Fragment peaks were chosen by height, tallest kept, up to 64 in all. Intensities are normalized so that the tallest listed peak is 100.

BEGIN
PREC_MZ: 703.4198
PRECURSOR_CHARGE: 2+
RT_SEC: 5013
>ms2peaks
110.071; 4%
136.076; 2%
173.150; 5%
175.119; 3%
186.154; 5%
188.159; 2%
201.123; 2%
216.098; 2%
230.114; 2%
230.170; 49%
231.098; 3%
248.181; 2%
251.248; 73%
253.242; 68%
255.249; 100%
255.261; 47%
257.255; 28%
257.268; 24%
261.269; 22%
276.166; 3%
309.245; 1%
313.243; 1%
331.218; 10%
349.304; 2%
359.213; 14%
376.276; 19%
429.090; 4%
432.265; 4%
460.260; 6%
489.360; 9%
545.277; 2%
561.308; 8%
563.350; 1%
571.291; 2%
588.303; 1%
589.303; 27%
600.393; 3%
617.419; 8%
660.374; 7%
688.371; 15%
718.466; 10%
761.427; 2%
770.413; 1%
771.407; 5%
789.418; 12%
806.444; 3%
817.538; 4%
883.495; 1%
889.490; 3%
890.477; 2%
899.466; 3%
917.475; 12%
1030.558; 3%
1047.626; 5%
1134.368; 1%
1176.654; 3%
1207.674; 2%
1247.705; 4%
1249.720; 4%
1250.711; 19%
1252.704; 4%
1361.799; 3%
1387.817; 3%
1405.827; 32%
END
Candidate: [TMT6plex]-ETEVTQLK[TMT6plex] [confident]
Chemical formula: C56[13C]8H110N12[15N]2O20 | Error: +1.5 ppm | Cleavages seen: 7 of 7 | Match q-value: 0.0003 | Taxon: Cyprinodon variegatus | Stretches of unproven order: none
Explained peaks: 230.17 -> cleaved tag; 331.22 -> a1; 359.21 -> b1; 376.28 -> y1; 432.27 -> a2; 460.26 -> b2; 489.36 -> y2; 561.31 -> a3; 571.29 -> b3-H2O; 589.30 -> b3; 600.39 -> y3-NH3; 617.42 -> y3; 660.37 -> a4; 688.37 -> b4; 718.47 -> y4; 761.43 -> a5; 771.41 -> b5-H2O; 789.42 -> b5; 817.54 -> y5; 899.47 -> b6-H2O; 917.48 -> b6; 1030.56 -> b7; 1047.63 -> y7; 1405.83 -> precursor

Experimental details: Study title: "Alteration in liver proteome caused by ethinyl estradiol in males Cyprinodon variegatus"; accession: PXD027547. Taxon: Cyprinodon variegatus. Experimental condition: run type: fraction series; material: liver; sex: male; TMT mix: 5 ethinyl estradiol 100 ng/L pools and 5 solvent control (DMSO) pools; time: 7 days exposure. The protein sample was treated with trypsin for digestion. Mass spectrometer: LTQ Orbitrap Elite.